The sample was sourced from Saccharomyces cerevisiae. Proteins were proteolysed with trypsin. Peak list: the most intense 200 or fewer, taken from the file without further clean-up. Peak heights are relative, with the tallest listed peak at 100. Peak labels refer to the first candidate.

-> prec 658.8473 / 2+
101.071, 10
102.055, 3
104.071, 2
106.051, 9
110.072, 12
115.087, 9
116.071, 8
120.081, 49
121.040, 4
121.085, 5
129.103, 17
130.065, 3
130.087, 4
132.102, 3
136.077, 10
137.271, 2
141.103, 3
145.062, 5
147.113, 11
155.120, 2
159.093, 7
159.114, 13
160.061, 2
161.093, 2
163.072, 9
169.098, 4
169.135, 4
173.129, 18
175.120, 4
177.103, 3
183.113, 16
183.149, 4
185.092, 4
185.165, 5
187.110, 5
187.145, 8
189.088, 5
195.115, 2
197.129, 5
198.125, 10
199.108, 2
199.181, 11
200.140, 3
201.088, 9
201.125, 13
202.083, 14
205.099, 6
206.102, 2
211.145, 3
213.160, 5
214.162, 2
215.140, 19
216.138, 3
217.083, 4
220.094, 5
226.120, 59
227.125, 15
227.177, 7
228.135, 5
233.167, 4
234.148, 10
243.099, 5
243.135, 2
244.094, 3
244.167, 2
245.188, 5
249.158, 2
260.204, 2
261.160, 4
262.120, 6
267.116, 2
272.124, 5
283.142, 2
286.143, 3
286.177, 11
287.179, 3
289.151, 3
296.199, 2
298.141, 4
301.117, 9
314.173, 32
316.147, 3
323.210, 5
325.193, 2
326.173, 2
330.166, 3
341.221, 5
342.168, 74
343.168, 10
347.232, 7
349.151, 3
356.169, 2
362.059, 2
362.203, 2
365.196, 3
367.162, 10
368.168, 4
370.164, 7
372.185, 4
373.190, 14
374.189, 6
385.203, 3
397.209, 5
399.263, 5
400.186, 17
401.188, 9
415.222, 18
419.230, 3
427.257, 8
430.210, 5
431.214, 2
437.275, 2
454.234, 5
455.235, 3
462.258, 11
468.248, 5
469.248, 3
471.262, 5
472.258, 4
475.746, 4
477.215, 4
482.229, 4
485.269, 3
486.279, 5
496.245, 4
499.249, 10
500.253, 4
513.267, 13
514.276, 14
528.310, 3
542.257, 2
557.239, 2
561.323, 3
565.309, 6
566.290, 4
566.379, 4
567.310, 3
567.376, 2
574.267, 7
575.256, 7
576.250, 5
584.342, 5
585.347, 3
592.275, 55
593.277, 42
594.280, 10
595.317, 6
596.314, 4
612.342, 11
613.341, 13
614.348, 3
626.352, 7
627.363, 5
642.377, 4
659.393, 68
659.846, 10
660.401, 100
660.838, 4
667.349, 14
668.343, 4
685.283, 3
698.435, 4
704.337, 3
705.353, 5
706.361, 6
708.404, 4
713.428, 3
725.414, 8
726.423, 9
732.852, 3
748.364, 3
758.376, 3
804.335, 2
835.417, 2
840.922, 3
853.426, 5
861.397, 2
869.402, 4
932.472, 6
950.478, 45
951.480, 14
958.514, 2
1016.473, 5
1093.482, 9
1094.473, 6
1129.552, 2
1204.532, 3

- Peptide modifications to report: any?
  None to report.

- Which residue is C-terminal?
  The residue is serine (S).

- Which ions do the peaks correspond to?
  y1: 106.051
y2: 163.072
y3: 220.094
y4: 367.162
y6: 592.275
y7: 705.353
b3: 272.124
b4: 400.186
b5: 499.249
b6: 612.342
b7: 725.414
y2-H2O: 145.062
y3-H2O: 202.083
y4-H2O: 349.151
y5-H2O: 477.215
y6-H2O: 574.267
y6-NH3: 575.256
b5-NH3: 482.229
b6-NH3: 595.317
b7-NH3: 708.404
a2: 129.103
a5: 471.262
a6: 584.342
internal FGG: 262.120
internal GDQ: 301.117
internal QVL: 341.221
internal PQF: 373.190
internal PQFG: 430.210
Q immonium: 101.071
F immonium: 120.081
F immonium iso1: 121.085
y4 iso1: 368.168
b4 iso1: 401.188
internal PQFG iso1: 431.214
b5 iso1: 500.253
a6 iso1: 585.347
y6 iso1: 593.277
y6 iso2: 594.280

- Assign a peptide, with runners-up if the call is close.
  VGDQVLIPQFGGS
Certainty: 99%

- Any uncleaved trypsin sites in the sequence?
  Missed cleavages: none.

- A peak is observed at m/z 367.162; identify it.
  The signal at m/z 367.162 corresponds to y4, namely the last 4 residues (FGGS), charge 1+.

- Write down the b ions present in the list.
  b3, b4, b5, b6 and b7.

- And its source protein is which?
  10 kDa heat shock protein, mitochondrial (HSP10, P38910), residues 69 to 81.